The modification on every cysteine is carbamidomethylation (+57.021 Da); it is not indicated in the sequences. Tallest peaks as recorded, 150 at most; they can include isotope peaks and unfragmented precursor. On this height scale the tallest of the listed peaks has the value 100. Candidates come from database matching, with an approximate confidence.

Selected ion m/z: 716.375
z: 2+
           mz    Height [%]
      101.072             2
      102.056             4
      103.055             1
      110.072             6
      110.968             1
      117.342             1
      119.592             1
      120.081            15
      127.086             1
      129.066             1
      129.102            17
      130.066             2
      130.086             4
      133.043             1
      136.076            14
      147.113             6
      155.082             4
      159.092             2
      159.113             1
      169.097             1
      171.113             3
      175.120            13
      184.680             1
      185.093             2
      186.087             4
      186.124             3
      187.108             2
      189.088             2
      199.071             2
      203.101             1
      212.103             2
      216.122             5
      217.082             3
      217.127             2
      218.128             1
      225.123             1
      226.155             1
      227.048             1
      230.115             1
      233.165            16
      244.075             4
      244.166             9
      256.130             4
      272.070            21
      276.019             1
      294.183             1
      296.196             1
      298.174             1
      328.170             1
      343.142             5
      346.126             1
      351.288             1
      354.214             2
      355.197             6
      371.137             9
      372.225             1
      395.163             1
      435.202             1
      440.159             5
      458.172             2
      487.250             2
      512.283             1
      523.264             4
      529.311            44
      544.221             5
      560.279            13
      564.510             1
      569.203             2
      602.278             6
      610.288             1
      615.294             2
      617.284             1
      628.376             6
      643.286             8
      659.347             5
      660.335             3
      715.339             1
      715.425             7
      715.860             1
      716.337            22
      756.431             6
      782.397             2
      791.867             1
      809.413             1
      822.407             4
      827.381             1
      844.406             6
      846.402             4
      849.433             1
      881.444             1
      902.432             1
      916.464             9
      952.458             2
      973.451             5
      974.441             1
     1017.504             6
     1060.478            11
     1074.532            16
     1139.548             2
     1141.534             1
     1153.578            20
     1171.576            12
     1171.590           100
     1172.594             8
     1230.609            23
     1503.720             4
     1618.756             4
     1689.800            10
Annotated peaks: y1 +R (175.12), y5 (529.31), y6 +V (628.38), y7 +Q (756.43), y8 +C (916.46), y9 +T (1017.50), y10 +G (1074.53), y11 +P (1171.59), y5-NH3 (512.28), y11-H2O (1153.58), b11-NH3 (1141.53), a2 (233.17), int PG-CO (127.09), int PG (155.08), int AV (171.11), int PS (185.09), int PGT (256.13), int VPSA (355.20), int PGTCQ (544.22), int PGTCQV (643.29), immonium Q (101.07), immonium F (120.08), immonium C(cam) (133.04), y11 isotope (1172.59)
Rank 1: FLPGTCQVPSAVR
Match probability: 99%
Modified residues: only the fixed ones
Source protein: MIF4G domain-containing protein (Tb11.01.2330, Q383M3)

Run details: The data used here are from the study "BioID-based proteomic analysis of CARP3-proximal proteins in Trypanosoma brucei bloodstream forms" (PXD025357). Species sampled: Trypanosoma brucei. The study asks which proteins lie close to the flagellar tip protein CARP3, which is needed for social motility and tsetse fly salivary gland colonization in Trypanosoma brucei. Protease used: trypsin. For these measurements the instrument was Q Exactive. Charge deconvolution was applied to those fragments whose charge was readable.